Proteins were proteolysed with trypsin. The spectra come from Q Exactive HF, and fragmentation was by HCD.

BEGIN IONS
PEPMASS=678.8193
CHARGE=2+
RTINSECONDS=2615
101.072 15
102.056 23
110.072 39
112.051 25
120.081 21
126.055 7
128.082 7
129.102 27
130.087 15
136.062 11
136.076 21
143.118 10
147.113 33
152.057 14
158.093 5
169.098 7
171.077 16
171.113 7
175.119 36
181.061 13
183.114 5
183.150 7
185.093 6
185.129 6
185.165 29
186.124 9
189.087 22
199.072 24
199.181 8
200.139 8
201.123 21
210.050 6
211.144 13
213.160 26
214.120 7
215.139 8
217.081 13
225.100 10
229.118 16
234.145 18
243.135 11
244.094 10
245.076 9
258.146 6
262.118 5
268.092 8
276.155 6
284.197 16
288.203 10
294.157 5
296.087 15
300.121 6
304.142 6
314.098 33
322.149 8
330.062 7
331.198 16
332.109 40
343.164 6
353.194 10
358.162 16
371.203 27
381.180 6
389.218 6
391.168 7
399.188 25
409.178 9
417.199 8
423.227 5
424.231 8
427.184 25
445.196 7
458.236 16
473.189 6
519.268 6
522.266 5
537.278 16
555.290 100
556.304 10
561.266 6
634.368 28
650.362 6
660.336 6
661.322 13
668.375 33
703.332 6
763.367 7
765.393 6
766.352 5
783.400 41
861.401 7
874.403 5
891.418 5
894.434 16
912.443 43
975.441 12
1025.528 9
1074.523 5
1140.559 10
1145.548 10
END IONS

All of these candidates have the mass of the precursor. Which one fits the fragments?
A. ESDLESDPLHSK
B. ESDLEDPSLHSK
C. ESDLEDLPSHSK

Option C, ESDLEDLPSHSK.

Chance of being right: 99%
Fragment assignments:
| m/z | ion |
|---|---|
| 147.113 | y1 |
| 234.145 | y2 |
| 371.203 | y3 |
| 458.236 | y4 |
| 555.290 | y5 |
| 668.375 | y6 |
| 783.400 | y7 |
| 912.443 | y8 |
| 1025.528 | y9 |
| 1140.559 | y10 |
| 217.081 | b2 |
| 332.109 | b3 |
| 445.196 | b4 |
| 129.102 | y1-H2O |
| 130.087 | y1-NH3 |
| 353.194 | y3-H2O |
| 537.278 | y5-H2O |
| 650.362 | y6-H2O |
| 765.393 | y7-H2O |
| 894.434 | y8-H2O |
| 199.072 | b2-H2O |
| 314.098 | b3-H2O |
| 427.184 | b4-H2O |
| 102.056 | a1 |
| 189.087 | a2 |
| 417.199 | a4 |
| 183.150 | LP-CO internal |
| 185.093 | PS internal |
| 201.123 | DL-CO internal |
| 211.144 | LP internal |
| 215.139 | LE-CO internal |
| 225.100 | SH internal |
| 229.118 | DL internal |
| 243.135 | LE internal |
| 245.076 | ED internal |
| 304.142 | PSH-H2O internal |
| 322.149 | PSH internal |
| 358.162 | DLE internal |
| 473.189 | DLED internal |
| 110.072 | imm H |